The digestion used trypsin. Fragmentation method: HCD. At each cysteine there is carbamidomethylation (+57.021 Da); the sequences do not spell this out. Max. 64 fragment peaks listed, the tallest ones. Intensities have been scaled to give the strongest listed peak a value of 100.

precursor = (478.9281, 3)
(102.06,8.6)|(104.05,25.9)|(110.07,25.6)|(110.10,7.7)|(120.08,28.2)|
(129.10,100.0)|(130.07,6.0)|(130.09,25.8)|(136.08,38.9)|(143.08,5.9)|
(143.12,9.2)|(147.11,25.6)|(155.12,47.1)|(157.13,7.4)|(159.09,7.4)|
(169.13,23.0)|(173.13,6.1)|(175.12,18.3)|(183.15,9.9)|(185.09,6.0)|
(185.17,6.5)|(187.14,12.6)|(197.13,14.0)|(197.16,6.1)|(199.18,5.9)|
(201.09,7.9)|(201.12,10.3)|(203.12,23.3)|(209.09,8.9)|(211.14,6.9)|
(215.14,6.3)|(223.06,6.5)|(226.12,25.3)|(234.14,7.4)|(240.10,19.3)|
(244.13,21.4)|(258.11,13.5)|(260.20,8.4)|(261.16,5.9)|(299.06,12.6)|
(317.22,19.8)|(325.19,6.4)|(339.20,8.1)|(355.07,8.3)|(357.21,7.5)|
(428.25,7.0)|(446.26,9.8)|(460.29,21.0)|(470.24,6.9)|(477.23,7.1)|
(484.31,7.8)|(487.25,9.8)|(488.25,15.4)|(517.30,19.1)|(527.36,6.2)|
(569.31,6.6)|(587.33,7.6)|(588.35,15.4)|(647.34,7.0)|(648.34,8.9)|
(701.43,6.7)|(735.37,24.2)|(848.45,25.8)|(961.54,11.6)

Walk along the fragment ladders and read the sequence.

Taking the precursor at m/z 478.9281 with its charge of 3+, we get a neutral mass of 1433.762 Da.

y series (read from the C-terminus; start 19.018, water plus a proton):
y1 147.11: +128.09 = K
y2 260.20: +113.09 = L/I
y3 317.22: +57.02 = G
y4 446.26: +129.04 = E
y5 517.30: +71.04 = A
y6 648.34: +131.04 = M
y7 735.37: +87.03 = S
y8 848.45: +113.08 = L/I
y9 961.54: +113.09 = L/I
Remainder from the last y ion to MH+: 473.23 = a gap, not read here

The steps fix [473.23 Da]LLSMAEGLK, where a mass stands for residues that they leave open. L = Leu or Ile.

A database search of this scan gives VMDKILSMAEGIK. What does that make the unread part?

The gap of 473.23 is VMDK, calculated 473.231.
Calculated mass 1433.762 Da; observed 1433.762 Da.

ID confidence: 99%
Assignments: 102.06 [Imm-E] | 104.05 [Imm-M] | 129.10 [y1-H2O] | 130.09 [y1-NH3] | 147.11 [y1] | 203.12 [a2] | 240.10 [AEG-H2O internal] | 258.11 [AEG internal] | 260.20 [y2] | 317.22 [y3] | 357.21 [DKI internal] | 428.25 [y4-H2O] | 446.26 [y4] | 488.25 [MDKI internal] | 517.30 [y5] | 569.31 [b5-H2O] | 587.33 [b5] | 648.34 [y6] | 735.37 [y7] | 848.45 [y8] | 961.54 [y9]